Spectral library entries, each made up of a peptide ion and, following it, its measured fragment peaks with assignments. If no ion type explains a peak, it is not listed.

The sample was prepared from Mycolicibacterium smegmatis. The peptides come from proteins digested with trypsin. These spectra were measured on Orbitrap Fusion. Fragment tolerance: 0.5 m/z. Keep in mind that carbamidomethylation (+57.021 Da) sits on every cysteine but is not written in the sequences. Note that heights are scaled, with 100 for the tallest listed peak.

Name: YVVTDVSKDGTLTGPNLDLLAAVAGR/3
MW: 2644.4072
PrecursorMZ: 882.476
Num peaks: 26
136.11 82 immonium Y
175.10 36 y(1)+
235.13 100 a(2)+
263.14 70 b(2)+
303.18 39 y(3)+
362.13 17 b(3)+
402.28 18 y(4)+
473.34 31 y(5)+
544.37 64 y(6)+
545.35 21 y(6)+ isotope
578.30 18 b(5)+
657.43 37 y(7)+
770.55 43 y(8)+
771.49 24 y(8)+ isotope
815.51 21 b(16)-H2O++
875.57 17 b(8)-NH3+
885.60 41 y(9)+
886.44 24 y(9)+ isotope
998.65 22 y(10)+
999.66 15 y(10)+ isotope
1142.95 16 y(23)++
1209.74 24 y(12)+
1210.75 16 y(12)+ isotope
1266.73 22 y(13)+
1267.72 16 y(13)+ isotope
1367.78 15 y(14)+
Reliability: high, 99%

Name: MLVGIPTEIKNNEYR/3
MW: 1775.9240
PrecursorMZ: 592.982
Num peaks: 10
175.05 19 y(1)+
217.16 100 a(2)+
245.20 17 b(2)+
338.27 21 y(2)+
632.60 93 y(10)++
688.79 12 y(11)++
936.60 17 y(7)+
937.49 12 y(7)+ isotope
1263.67 32 y(10)+
1264.65 23 y(10)+ isotope
Reliability: high, 99%

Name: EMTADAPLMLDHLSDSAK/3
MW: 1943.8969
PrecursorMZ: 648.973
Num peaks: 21
129.15 63 y(1)-H2O+
147.10 43 y(1)+
201.14 27 y(2)-NH3+
218.14 22 y(2)+
233.08 85 a(2)+
242.99 25 b(2)-H2O+
305.18 36 y(3)+
344.16 50 b(3)-H2O+
362.14 22 b(3)+
507.34 29 y(5)+
559.00 33 y(10)++
620.37 23 y(6)+
664.01 100 y(12)++
699.47 34 y(13)++
757.27 62 y(7)+ or y(14)++
872.34 50 y(8)+
985.52 30 y(9)+
986.62 23 y(9)+ isotope
1116.58 37 y(10)+
1117.49 24 y(10)+ isotope
1326.70 21 y(12)+
Reliability: high, 99%

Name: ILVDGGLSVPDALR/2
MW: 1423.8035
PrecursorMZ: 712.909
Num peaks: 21
175.20 30 y(1)+
199.15 100 a(2)+
227.17 82 b(2)+
326.20 10 b(3)+
359.21 46 y(3)+
527.27 8 a(6)+
554.31 15 y(5)-NH3+
571.38 94 y(5)+
572.28 15 y(5)+ isotope
670.42 33 y(6)+
757.44 80 y(7)+
758.60 12 y(7)+ isotope
870.48 30 y(8)+
871.58 10 y(8)+ isotope
927.51 48 y(9)+
984.68 68 y(10)+
985.69 13 y(10)+ isotope
1099.66 87 y(11)+
1100.67 19 y(11)+ isotope
1198.67 54 y(12)+
1199.71 21 y(12)+ isotope
Reliability: high, 99%